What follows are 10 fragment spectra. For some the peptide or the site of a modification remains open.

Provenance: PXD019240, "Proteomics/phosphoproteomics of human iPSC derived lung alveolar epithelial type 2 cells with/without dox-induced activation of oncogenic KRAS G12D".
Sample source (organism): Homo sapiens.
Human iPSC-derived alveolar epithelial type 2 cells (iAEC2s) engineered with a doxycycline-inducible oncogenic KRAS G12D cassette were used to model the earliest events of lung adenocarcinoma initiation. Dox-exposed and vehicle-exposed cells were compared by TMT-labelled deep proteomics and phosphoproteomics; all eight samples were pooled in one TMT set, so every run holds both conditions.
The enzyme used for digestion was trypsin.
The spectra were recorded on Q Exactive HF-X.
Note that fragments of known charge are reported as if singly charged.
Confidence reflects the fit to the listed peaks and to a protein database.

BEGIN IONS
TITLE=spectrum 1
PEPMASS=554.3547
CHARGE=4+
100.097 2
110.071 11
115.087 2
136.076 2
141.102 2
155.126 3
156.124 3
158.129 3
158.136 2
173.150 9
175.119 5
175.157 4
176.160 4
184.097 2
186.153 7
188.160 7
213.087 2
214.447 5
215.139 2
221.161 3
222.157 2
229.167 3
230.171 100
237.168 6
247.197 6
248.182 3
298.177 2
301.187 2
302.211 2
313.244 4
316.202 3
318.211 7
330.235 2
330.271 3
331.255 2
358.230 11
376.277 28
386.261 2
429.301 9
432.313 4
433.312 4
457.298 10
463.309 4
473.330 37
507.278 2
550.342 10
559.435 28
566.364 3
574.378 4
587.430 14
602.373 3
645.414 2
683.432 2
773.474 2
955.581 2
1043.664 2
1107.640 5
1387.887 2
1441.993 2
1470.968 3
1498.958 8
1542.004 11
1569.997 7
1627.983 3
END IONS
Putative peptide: (tmt)-K(tmt)PK(succ)K(tmt)ATGAATPK(tmt) (fairly high, 85%)
Mods: a TMT 6/10/11-plex tag on the N-terminus, a TMT 6/10/11-plex tag on K1, succinylation on K3, a TMT 6/10/11-plex tag on K4 and a TMT 6/10/11-plex tag on K12; Monoisotopic mass: 2213.3919 Da; Observed mass: 2213.390 Da
Annotated peaks: 230.171: cleaved tag, 473.330: y2+, 559.435: a1+, 376.277: y1+, 587.430: b1+, 1542.004: a8+, 1498.958: b7+, 1569.997: b8+, 237.168: y2++, 574.378: y3+, 1627.983: y11+, 1470.968: a7+, 645.414: y4+, 773.474: y6+, 683.432: internal-PK(succ)K(tmt)

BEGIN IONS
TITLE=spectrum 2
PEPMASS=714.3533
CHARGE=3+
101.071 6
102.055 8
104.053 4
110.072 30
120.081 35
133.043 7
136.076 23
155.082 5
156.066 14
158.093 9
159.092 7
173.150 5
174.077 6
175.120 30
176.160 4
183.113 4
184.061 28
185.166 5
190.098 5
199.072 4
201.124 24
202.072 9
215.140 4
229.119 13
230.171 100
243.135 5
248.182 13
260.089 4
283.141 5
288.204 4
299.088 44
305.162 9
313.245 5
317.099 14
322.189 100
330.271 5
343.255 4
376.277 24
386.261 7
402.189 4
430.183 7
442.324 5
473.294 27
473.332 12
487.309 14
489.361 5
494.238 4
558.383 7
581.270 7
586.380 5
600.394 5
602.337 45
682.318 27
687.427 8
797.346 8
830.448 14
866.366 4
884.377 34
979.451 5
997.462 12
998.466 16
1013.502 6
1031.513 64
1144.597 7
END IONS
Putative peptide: (tmt)-TDLEK(succ)DIISDTSGDFR (fairly high, 90%)
Mods: a TMT 6/10/11-plex tag on the N-terminus and succinylation on K5; Monoisotopic mass: 2140.0375 Da; Observed mass: 2140.038 Da
Annotated peaks: 230.171: cleaved tag, 322.189: y2+, 1031.513: b6+, 120.081: imm F, 884.377: y8+, 175.120: y1+, 682.318: y6+, 997.462: y9+, 305.162: y2-NH3+, 158.093: y1-NH3+, 797.346: y7+, 102.055: imm E, 1144.597: b7+, 581.270: y5+, 1013.502: b6-H2O+, 979.451: y9-H2O+, 866.366: y8-H2O+, 260.089: internal-SGD, 494.238: y4+

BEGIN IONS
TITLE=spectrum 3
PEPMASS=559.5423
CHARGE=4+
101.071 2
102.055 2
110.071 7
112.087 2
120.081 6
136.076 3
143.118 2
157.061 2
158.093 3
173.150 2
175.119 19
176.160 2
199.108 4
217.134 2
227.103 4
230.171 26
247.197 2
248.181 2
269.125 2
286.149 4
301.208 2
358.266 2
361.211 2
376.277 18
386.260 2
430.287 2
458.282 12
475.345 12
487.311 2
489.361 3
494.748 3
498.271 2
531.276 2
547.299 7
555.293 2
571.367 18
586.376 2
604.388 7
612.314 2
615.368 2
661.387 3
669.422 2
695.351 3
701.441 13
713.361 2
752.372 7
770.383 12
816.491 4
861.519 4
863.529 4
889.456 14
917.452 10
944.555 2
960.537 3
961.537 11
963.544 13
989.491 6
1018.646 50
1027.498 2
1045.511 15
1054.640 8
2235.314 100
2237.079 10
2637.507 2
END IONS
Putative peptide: (tmt)-MHGGTGFAGIDSSSPEVK(tmt) (high, 99%)
Mods: a TMT 6/10/11-plex tag on the N-terminus and a TMT 6/10/11-plex tag on K18; Monoisotopic mass: 2234.1407 Da; Observed mass: 2234.140 Da
Annotated peaks: 230.171: cleaved tag, 376.277: y1+, 1045.511: b9+, 889.456: a7+, 701.441: y4+, 770.383: b6+, 475.345: y2+, 917.452: b7+, 752.372: b6-H2O+, 110.071: imm H, 604.388: y3+, 120.081: imm F, 494.748: b8++, 695.351: b5-H2O+, 498.271: b2+, 612.314: b4+, 358.266: y1-H2O+, 586.376: y3-H2O+, 1027.498: b9-H2O+, 102.055: imm E, 361.211: b1+, 713.361: b5+, 555.293: b3+

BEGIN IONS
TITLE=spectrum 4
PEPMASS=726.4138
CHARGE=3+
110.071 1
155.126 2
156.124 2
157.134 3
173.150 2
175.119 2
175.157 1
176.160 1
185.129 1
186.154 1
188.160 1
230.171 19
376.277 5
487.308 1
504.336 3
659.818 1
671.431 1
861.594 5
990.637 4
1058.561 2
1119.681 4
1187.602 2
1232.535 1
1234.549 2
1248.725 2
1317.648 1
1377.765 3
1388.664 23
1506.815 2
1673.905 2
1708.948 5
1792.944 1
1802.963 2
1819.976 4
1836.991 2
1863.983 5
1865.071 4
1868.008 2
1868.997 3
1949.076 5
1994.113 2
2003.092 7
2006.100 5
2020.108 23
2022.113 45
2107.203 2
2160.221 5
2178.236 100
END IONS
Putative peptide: ALEK(tmt)EEEEEK(tmt)QK(tmt) (fairly high, 90%)
Mods: a TMT 6/10/11-plex tag on K4, a TMT 6/10/11-plex tag on K10 and a TMT 6/10/11-plex tag on K12; Monoisotopic mass: 2176.2196 Da; Observed mass: 2176.220 Da
Annotated peaks: 230.171: cleaved tag, 376.277: y1+, 861.594: y3+, 990.637: y4+, 1119.681: y5+, 1377.765: y7+, 504.336: y2+, 157.134: a2+, 1506.815: y8+, 1673.905: b10+, 1248.725: y6+, 1058.561: b7+, 1187.602: b8+, 671.431: b4+, 185.129: b2+, 487.308: y2-NH3+

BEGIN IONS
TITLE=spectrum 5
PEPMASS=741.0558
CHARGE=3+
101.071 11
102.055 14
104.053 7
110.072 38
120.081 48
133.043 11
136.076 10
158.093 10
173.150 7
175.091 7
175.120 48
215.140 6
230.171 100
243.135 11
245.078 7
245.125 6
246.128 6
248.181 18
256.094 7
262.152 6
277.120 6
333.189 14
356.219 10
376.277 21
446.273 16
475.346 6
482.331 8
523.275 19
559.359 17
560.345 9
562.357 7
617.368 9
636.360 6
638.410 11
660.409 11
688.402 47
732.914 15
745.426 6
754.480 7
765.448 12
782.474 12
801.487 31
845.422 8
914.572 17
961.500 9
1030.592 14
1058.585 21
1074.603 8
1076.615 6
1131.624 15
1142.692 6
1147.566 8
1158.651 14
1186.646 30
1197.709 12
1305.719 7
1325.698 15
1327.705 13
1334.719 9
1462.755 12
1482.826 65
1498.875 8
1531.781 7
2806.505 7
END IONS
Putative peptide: AMK(tmt)GAGTDEGC(cam)LIEILASR (high, 99%)
Mods: a TMT 6/10/11-plex tag on K3 and carbamidomethylation on C11; Monoisotopic mass: 2220.1445 Da; Observed mass: 2220.146 Da
Annotated peaks: 230.171: cleaved tag, 175.120: y1+, 688.402: b5+, 801.487: y7+, 559.359: y5+, 914.572: y8+, 446.273: y4+, 1131.624: y10+, 333.189: y3+, 102.055: imm E, 133.043: imm C(cam), 660.409: a5+, 356.219: internal-LIE, 158.093: y1-NH3+, 617.368: b4+, 560.345: b3+, 961.500: b8+, 1147.566: b10+, 1074.603: y9+, 175.091: a2+, 104.053: imm M, 262.152: y2+, 245.125: y2-NH3+, 745.426: b6+

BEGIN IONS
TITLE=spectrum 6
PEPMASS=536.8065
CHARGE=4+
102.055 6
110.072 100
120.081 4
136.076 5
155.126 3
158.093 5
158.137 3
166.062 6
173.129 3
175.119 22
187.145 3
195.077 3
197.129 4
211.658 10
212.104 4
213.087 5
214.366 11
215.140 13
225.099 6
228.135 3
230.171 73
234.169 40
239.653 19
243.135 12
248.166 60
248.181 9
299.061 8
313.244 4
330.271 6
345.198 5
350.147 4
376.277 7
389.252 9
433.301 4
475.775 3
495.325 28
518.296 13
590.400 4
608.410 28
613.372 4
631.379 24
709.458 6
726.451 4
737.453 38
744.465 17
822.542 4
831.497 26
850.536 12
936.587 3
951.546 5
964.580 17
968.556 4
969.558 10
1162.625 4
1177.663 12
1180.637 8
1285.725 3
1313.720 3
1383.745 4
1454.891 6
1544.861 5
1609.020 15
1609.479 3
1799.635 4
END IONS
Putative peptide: K(tmt)HLEINPDHSIIETLR (medium, 80%) or (tmt)-KHLEINPDHSIIETLR (very low, 20%)
Observed mass: 2143.197 Da
Annotated peaks (best match): 110.072: imm H, 230.171: cleaved tag, 248.166: b2++, 737.453: b4+, 495.325: b2+, 608.410: b3+, 831.497: y7+, 631.379: y5+, 175.119: y1+, 239.653: b2-NH3++, 964.580: b6+, 744.465: y6+, 215.140: internal-TL, 518.296: y4+, 243.135: internal-LE, 850.536: b5+, 389.252: y3+, 1180.637: y10+, 330.271: a1+, 709.458: a4+, 225.099: internal-HS, 102.055: imm E, 213.087: internal-PD, 158.093: y1-NH3+, 197.129: internal-TL-H2O, 613.372: y5-H2O+, 822.542: a5+, 1162.625: y10-H2O+, 968.556: y8+, 590.400: b3-H2O+, 726.451: y6-H2O+, 350.147: internal-PDH, 212.104: internal-NP, 228.135: internal-IN, 1313.720: b9+, 187.145: internal-TL-CO, 1285.725: a9+, 936.587: a6+, 475.775: y8-H2O++

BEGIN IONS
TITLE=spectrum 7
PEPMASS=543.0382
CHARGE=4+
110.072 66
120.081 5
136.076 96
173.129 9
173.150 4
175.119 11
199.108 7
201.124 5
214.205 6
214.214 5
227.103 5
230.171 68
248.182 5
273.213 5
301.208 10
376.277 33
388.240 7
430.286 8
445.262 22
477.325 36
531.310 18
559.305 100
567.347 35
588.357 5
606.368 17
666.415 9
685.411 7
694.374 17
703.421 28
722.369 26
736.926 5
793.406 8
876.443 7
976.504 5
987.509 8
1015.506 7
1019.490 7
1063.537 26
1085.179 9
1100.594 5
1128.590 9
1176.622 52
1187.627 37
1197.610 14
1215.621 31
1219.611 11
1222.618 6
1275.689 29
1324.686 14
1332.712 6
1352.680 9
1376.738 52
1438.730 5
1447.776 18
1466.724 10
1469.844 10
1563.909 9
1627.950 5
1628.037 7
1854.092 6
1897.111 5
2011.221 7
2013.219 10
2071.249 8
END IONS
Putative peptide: no peptide assigned
Observed mass: 2168.124 Da

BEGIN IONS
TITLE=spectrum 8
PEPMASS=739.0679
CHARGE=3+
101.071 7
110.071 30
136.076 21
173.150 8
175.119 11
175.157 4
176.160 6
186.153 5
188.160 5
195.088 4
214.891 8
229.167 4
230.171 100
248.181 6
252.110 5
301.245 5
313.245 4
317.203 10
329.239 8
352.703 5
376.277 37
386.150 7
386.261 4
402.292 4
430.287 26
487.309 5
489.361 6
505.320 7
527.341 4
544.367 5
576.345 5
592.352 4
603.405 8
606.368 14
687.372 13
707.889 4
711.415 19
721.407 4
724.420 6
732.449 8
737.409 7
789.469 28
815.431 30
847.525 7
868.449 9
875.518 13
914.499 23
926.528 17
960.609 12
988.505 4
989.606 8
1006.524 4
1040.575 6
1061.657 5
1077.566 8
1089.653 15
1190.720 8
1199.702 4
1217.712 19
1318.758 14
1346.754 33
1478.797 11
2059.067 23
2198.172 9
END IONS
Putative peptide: (tmt)-C(cam)K(tmt)QLTQEMMTEK(tmt) with an M+1 precursor (high, 99%)
Mods: a TMT 6/10/11-plex tag on the N-terminus, carbamidomethylation on C1, a TMT 6/10/11-plex tag on K2 and a TMT 6/10/11-plex tag on K12; Monoisotopic mass: 2213.1827 Da; Observed mass: 2214.182 Da (M+1 peak)
Annotated peaks: 230.171: cleaved tag, 376.277: y1+, 1346.754: b7+, 1217.712: b6+, 1089.653: b5+, 606.368: y3+, 1318.758: a7+, 875.518: b3+, 868.449: y5+, 847.525: a3+, 737.409: y4+, 505.320: y2+, 101.071: imm Q, 487.309: y2-H2O+, 1061.657: a5+, 1199.702: b6-H2O+

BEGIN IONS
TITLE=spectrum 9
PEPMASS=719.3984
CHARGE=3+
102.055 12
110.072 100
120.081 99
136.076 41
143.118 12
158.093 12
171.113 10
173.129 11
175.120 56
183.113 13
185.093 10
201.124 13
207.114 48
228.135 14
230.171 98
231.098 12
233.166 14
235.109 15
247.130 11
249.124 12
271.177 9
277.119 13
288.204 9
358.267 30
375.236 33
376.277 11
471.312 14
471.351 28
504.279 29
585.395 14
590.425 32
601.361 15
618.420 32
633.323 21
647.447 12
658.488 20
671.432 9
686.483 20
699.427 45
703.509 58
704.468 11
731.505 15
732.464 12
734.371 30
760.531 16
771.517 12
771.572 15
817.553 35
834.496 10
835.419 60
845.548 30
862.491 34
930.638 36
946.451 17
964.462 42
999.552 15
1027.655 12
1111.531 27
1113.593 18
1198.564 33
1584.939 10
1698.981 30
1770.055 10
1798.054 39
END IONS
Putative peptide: (tmt)-KLFIGGLSFETTEESLR (medium, 70%) or K(tmt)LFIGGLSFETTEESLR (very low, 30%)
Observed mass: 2155.173 Da
Annotated peaks (best match): 120.081: imm F, 230.171: cleaved tag, 835.419: y7+, 703.509: a4+, 175.120: y1+, 207.114: internal-SF-CO, 964.462: y8+, 817.553: a6+, 375.236: y3+, 1198.564: y10+, 618.420: b3+, 590.425: a3+, 358.267: b1+, 845.548: b6+, 734.371: y6+, 504.279: y4+, 471.351: b2+, 1111.531: y9+, 633.323: y5+, 946.451: y8-H2O+, 731.505: b4+, 235.109: internal-SF, 471.312: b7-NH3++, 228.135: internal-IGG, 201.124: internal-LS, 277.119: internal-FE, 183.113: internal-LS-H2O, 158.093: y1-NH3+, 249.124: internal-FE-CO, 231.098: internal-ET, 143.118: internal-IG-CO, 102.055: imm E, 1027.655: b8-H2O+, 173.129: internal-LS-CO, 171.113: internal-IG, 271.177: y2-NH3+, 288.204: y2+

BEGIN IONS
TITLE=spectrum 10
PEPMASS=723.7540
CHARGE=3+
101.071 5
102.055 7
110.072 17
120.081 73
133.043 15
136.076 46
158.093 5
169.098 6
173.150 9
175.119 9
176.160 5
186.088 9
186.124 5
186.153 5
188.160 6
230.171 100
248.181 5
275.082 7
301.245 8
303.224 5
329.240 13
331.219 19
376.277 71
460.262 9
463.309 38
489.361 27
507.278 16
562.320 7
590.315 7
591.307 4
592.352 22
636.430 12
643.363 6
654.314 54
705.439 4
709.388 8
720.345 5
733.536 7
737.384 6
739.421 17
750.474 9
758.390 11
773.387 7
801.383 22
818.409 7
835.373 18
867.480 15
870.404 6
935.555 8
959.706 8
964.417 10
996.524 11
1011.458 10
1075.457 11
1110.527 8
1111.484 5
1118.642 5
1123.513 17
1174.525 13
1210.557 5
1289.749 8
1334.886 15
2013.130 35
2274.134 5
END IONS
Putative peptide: (tmt)-TEMEN(deam)EFVLIK(tmt)K(tmt) (high, 99%)
Mods: a TMT 6/10/11-plex tag on the N-terminus, deamidation on N5, a TMT 6/10/11-plex tag on K11 and a TMT 6/10/11-plex tag on K12; Monoisotopic mass: 2168.2371 Da; Observed mass: 2168.240 Da
Annotated peaks: 230.171: cleaved tag, 120.081: imm F, 376.277: y1+, 331.219: b1+, 835.373: b5+, 1334.886: y7+, 964.417: b6+, 460.262: b2+, 959.706: y4+, 733.536: y2+, 102.055: imm E, 720.345: b4+, 1111.484: b7+, 1210.557: b8+, 303.224: a1+, 591.307: b3+